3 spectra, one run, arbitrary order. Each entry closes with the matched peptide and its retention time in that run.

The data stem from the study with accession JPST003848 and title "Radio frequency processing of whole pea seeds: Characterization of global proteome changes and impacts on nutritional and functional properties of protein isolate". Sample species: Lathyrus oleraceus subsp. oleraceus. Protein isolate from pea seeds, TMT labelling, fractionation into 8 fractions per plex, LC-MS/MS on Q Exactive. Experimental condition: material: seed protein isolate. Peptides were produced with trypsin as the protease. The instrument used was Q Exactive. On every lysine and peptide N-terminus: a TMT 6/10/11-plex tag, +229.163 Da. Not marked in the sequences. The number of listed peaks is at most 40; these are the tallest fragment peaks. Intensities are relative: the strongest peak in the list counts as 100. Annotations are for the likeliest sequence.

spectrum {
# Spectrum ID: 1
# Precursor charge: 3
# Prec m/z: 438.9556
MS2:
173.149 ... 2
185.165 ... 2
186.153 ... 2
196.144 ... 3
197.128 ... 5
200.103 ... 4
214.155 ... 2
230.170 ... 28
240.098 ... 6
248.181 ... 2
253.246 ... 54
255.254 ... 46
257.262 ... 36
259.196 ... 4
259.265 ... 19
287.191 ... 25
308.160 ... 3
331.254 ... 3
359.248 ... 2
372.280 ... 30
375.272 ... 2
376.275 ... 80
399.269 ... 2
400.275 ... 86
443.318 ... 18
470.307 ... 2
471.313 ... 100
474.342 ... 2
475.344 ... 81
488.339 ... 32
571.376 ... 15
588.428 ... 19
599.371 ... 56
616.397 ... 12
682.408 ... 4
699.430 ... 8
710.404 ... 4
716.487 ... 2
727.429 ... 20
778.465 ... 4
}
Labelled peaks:
| m/z | ion |
|---|---|
| 200.103 | internal AQ |
| 230.170 | whole tag |
| 259.196 | a1 |
| 287.191 | b1 |
| 359.248 | y1-NH3 |
| 372.280 | a2 |
| 376.275 | y1 |
| 400.275 | b2 |
| 443.318 | a3 |
| 471.313 | b3 |
| 475.344 | y2 |
| 571.376 | a4 |
| 588.428 | y3 |
| 599.371 | b4 |
| 699.430 | a5 |
| 710.404 | b5-NH3 |
| 716.487 | y4 |
| 727.429 | b5 |
Peptide: GLAQQLVK
Match confidence: very strong
Alternative assignments: n/a
Recorded at 47.6 min

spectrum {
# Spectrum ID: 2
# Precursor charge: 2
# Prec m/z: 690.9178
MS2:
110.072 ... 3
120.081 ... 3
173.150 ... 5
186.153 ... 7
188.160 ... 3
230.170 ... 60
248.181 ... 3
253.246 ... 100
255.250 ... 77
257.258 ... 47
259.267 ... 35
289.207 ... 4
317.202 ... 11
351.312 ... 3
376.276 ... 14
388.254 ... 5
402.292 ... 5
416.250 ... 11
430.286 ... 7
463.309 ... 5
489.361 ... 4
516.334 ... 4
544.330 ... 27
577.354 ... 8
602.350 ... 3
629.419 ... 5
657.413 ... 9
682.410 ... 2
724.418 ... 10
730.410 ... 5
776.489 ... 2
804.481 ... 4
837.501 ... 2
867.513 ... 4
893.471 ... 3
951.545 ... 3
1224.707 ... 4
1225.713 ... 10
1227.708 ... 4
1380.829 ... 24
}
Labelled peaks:
| m/z | ion |
|---|---|
| 120.081 | imm. F |
| 230.170 | whole tag |
| 289.207 | a1 |
| 317.202 | b1 |
| 376.276 | y1 |
| 402.292 | a2 |
| 430.286 | b2 |
| 463.309 | y2 |
| 516.334 | a3 |
| 544.330 | b3 |
| 577.354 | y3 |
| 629.419 | a4 |
| 657.413 | b4 |
| 724.418 | y4 |
| 776.489 | a5 |
| 804.481 | b5 |
| 837.501 | y5 |
| 951.545 | y6 |
| 1380.829 | p |
Peptide: SLNIFNSK
Match confidence: very strong
Alternative assignments: n/a
Recorded at 55.9 min

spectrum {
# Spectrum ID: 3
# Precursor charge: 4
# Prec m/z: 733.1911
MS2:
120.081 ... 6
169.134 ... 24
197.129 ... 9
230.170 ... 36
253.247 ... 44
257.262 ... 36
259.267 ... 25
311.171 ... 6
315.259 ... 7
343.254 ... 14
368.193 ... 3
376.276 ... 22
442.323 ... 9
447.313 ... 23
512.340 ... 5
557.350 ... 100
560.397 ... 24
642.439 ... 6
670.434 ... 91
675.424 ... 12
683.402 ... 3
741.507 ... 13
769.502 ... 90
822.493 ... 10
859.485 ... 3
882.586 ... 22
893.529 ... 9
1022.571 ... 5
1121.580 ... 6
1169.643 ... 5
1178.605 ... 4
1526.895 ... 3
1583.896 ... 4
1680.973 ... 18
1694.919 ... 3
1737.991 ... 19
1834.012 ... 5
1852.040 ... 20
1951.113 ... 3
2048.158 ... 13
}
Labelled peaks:
| m/z | ion |
|---|---|
| 120.081 | imm. F |
| 169.134 | internal PV-CO |
| 197.129 | internal PV |
| 230.170 | whole tag |
| 311.171 | internal PVN |
| 315.259 | a1 |
| 343.254 | b1 |
| 368.193 | internal PVNG |
| 376.276 | y1 |
| 442.323 | b2 |
| 447.313 | y2 |
| 512.340 | internal PGK |
| 557.350 | b3 |
| 560.397 | y3 |
| 642.439 | a4 |
| 670.434 | b4 |
| 675.424 | y4 |
| 741.507 | a5 |
| 769.502 | b5 |
| 822.493 | y5 |
| 859.485 | internal PGKFEA |
| 882.586 | b6 |
| 893.529 | y6 |
| 1022.571 | y7 |
| 1169.643 | y8 |
| 1526.895 | y9 |
| 1680.973 | y11 |
| 1737.991 | y12 |
| 1834.012 | y13-H2O |
| 1852.040 | y13 |
| 1951.113 | y14 |
| 2048.158 | y15 |
Peptide: LVDLVIPVNGPGKFEAFDLAK
Match confidence: very strong
Alternative assignments: n/a
Recorded at 88.4 min